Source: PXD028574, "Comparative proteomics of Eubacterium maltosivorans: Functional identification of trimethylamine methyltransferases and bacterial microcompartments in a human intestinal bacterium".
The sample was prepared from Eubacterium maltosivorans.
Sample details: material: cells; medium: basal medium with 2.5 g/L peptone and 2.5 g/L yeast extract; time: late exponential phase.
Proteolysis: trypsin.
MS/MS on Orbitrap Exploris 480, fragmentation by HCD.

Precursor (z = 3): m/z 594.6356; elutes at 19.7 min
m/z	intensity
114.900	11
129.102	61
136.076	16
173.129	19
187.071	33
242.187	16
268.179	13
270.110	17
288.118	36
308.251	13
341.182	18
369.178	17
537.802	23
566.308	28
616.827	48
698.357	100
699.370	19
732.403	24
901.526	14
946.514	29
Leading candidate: GETVYTTEEAVKVAER
ID confidence: probable, 90%
Theoretical neutral mass: 1780.8843 Da | Explained intensity: 53% | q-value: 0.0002 | Order not shown by the fragments: G1-E2, T7-R16
Peak labels:
114.900	11	?
129.102	61	?
136.076	16	imm Y
173.129	19	?
187.071	33	b2
242.187	16	?
268.179	13	?
270.110	17	b3-H2O
288.118	36	b3
308.251	13	?
341.182	18	?
369.178	17	b4-H2O
537.802	23	?
566.308	28	y10²⁺
616.827	48	y11²⁺
698.357	100	y12²⁺
699.370	19	?
732.403	24	?
901.526	14	?
946.514	29	?